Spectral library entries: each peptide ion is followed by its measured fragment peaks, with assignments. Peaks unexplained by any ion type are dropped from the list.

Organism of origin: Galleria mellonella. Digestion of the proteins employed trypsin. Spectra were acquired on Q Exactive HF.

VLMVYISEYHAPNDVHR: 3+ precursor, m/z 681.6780
203.122;29 <int MV-CO>,
213.160;66 <b2>,
217.137;6 <int LM-CO>,
230.078;11 <int ND>,
231.117;17 <int MV>,
235.145;8 <int VY-CO>,
245.133;8 <int LM>,
249.160;17 <int YI-CO>,
263.139;12 <int VY>,
277.156;9 <int YI>,
344.201;21 <b3>,
394.180;17 <int MVY>,
411.247;29 <y3>,
473.238;12 <y8²⁺>,
554.772;9 <y9²⁺>,
662.806;23 <y11²⁺>,
719.350;19 <y12²⁺>,
737.370;100 <y6>,
800.881;37 <y13²⁺>,
808.407;63 <y7>,
850.414;17 <y14²⁺>,
915.933;16 <y15²⁺>,
945.465;42 <y8>,
1108.532;25 <y9>,
1237.576;9 <y10>,
1324.608;33 <y11>,
1437.679;7 <y12>
Confidence in the match: 99%

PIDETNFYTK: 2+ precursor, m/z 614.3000
211.145;32 <b2>,
230.151;14 <y2-H2O>,
248.161;44 <y2>,
326.171;36 <b3>,
328.114;9 <int DET-H2O>,
346.125;10 <int DET>,
363.168;9 <int TNF>,
411.226;40 <y3>,
460.166;13 <int DETN>,
558.294;34 <y4>,
672.338;18 <y5>,
902.431;26 <y7>,
1017.452;100 <y8>,
1130.539;32 <y9>
Confidence in the match: 99%

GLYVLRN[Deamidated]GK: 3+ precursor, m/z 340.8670
204.135;25 <y2>,
294.678;13 <y5²⁺>,
319.162;12 <y3>,
344.212;24 <y6²⁺>,
369.261;6 <int VLR>,
385.220;35 <int LRN[Deamidated]>,
417.233;3 <y7-NH3²⁺>,
425.743;27 <y7²⁺>,
442.242;3 <int LRN[Deamidated]G>,
458.235;5 <y4-NH3>,
475.260;15 <y4>,
484.289;26 <int VLRN[Deamidated]>,
571.325;13 <y5-NH3>,
588.347;100 <y5>,
670.396;7 <y6-NH3>,
687.417;45 <y6>
Confidence in the match: 99%

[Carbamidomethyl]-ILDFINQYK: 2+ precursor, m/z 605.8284
201.124;13 <int LD-CO>,
228.135;8 <int IN>,
229.119;8 <int LD>,
233.166;6 <int FI-CO>,
235.108;15 <int DF-CO>,
243.110;23 <int NQ>,
256.202;100 <a2>,
261.160;5 <int FI>,
263.103;24 <int DF>,
284.197;13 <b2>,
310.177;21 <y2>,
356.194;12 <int INQ>,
375.204;5 <int FIN>,
376.187;32 <int LDF>,
399.225;21 <b3>,
406.172;8 <int NQY>,
420.226;13 <y3-H2O>,
421.209;25 <y3-NH3>,
438.236;17 <y3>,
490.230;15 <int DFIN>,
503.267;5 <int FINQ>,
535.253;22 <y4-NH3>,
546.296;5 <b4>,
552.279;49 <y4>,
648.338;5 <y5-NH3>,
665.364;23 <y5>,
795.406;4 <y6-NH3>,
812.431;34 <y6>,
910.434;13 <y7-NH3>,
927.459;89 <y7>,
1023.520;6 <y8-NH3>,
1040.544;41 <y8>
Confidence in the match: 90%

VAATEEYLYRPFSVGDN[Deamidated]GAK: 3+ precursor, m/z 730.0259
203.103;13 <int TE-CO>,
213.088;10 <int TE-H2O>,
218.151;18 <y2>,
231.098;28 <int TE>,
242.150;30 <b3>,
259.091;13 <int EE>,
275.172;100 <y3>,
325.188;12 <b4-H2O>,
360.142;15 <int TEE>,
390.199;66 <y4>,
431.177;12 <int ATEE>,
505.224;10 <y5>,
562.247;38 <y6>,
574.791;15 <y11²⁺>,
656.320;36 <y12²⁺>,
661.314;14 <y7>,
712.864;47 <y13²⁺>,
748.351;20 <y8>,
794.397;71 <y14²⁺>,
849.913;11 <y15-H2O²⁺>,
850.421;14 <y15-H2O²⁺+i>,
858.917;69 <y15²⁺>,
914.435;11 <y16-H2O²⁺>,
923.439;59 <y16²⁺>,
923.939;91 <y16²⁺+i>,
964.959;10 <y17-H2O²⁺>,
965.460;15 <y17-H2O²⁺+i>,
973.961;64 <y17²⁺>,
974.465;93 <y10-H2O>,
992.468;54 <y10>,
1000.476;11 <y18-H2O²⁺>,
1000.975;19 <y18-NH3²⁺>,
1009.482;92 <y18²⁺>,
1035.998;10 <y19-H2O²⁺>,
1036.509;15 <y19-H2O²⁺+i>,
1045.000;52 <y19²⁺>,
1148.576;16 <y11>,
1311.641;24 <y12>,
1424.720;14 <y13>
Confidence in the match: 99%

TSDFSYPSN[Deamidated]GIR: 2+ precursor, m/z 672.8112
203.067;3 <int SD>,
235.109;11 <int FS>,
263.103;5 <int DF>,
286.104;24 <b3-H2O>,
304.115;26 <b3>,
322.672;3 <y6²⁺>,
332.125;8 <int SDF-H2O>,
345.226;56 <y3>,
350.136;8 <int SDF>,
442.243;5 <y4-H2O>,
443.228;3 <y4-NH3>,
460.253;23 <y4>,
520.207;3 <b5-H2O>,
547.281;8 <y5>,
626.327;6 <y6-H2O>,
627.314;6 <y6-NH3>,
644.338;100 <y6>,
807.399;29 <y7>,
894.433;45 <y8>,
1041.500;15 <y9>,
1156.531;14 <y10>
Confidence in the match: 99%